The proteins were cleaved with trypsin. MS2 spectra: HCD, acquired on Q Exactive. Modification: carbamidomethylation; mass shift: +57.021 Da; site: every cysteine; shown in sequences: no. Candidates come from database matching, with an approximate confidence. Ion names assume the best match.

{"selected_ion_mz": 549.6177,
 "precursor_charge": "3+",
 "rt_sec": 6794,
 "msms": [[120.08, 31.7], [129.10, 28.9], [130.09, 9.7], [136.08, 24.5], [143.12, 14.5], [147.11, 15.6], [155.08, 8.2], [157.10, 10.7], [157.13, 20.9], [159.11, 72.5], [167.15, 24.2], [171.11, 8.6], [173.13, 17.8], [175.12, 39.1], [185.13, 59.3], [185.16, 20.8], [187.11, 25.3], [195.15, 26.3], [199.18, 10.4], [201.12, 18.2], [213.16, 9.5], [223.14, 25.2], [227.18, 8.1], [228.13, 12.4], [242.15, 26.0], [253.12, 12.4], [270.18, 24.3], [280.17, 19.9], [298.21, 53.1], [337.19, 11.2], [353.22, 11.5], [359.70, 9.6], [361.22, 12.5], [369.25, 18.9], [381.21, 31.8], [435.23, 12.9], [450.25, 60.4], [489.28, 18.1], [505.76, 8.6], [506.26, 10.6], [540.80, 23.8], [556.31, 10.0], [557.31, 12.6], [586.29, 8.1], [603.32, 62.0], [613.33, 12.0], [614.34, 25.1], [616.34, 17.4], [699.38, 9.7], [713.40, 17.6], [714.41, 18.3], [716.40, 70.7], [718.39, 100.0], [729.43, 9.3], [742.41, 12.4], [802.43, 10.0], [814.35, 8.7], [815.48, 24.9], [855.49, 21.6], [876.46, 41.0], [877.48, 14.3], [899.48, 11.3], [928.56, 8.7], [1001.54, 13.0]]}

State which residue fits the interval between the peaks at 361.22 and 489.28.
The match is glutamine (Q): gap 128.06, residue mass 128.06.

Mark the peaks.
y1+ 175.12
y3+ 361.22
y4+ 489.28
y5+ 603.32
y6+ 716.40
y7+ 815.48
y8+ 928.56
b2+ 187.11
y5-NH3+ 586.29
y6-NH3+ 699.38
b9-H2O+ 814.35
a2+ 159.11

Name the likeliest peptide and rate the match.
SVSGEDGSLVLNQSVR
Confidence in the match: 0.99
Also possible: none close

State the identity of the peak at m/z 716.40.
At m/z 716.40: y6+, corresponding to the last 6 residues (LNQSVR), charge 1+.